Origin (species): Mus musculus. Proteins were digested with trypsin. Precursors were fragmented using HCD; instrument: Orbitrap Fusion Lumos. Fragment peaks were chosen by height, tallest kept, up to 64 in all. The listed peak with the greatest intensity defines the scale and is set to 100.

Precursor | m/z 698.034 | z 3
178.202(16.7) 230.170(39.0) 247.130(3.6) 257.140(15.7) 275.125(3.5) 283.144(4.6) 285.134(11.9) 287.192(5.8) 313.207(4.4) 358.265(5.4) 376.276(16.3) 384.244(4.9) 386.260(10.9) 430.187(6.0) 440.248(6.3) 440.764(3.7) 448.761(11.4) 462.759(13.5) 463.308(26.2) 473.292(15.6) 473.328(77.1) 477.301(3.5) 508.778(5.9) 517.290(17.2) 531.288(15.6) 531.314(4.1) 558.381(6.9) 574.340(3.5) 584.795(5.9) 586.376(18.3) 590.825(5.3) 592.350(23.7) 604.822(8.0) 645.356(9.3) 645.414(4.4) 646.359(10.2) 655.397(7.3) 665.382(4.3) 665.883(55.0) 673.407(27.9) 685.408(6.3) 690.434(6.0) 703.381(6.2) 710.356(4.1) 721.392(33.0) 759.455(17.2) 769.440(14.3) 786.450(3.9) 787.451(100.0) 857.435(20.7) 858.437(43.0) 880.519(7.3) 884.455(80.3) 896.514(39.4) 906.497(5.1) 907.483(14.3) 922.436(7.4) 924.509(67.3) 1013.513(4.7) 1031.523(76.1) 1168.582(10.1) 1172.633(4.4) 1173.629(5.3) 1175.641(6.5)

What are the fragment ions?
376.276 y1; 463.308 y2; 592.350 y3; 721.392 y4; 884.455 y5; 1031.523 y6; 1168.582 y7; 584.795 y7^2+; 287.192 b1; 386.260 b2; 473.292 b3; 586.376 b4; 673.407 b5; 787.451 b6; 924.509 b7; 462.759 b7^2+; 531.288 b8^2+; 604.822 b9^2+; 574.340 y3-H2O; 703.381 y4-H2O; 1013.513 y6-H2O; 655.397 b5-H2O; 769.440 b6-H2O; 906.497 b7-H2O; 907.483 b7-NH3; 358.265 a2; 558.381 a4; 645.414 a5; 759.455 a6; 896.514 a7; 247.130 int HH-CO; 257.140 int HF-CO; 275.125 int HH; 285.134 int HF; 230.170 tag ion

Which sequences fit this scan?
(tmt)-GVSLSNHHFYEESK(tmt)
Confidence: 99%
Also possible: -

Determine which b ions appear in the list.
b1, b2, b3, b4, b5, b6, b7, b8 and b9.

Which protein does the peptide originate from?
Glucosidase 2 subunit beta (Prkcsh, O08795), residues 22 to 35.

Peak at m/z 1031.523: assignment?
m/z 1031.523 is due to y6, that is, the last 6 residues (FYEESK), charge 1+.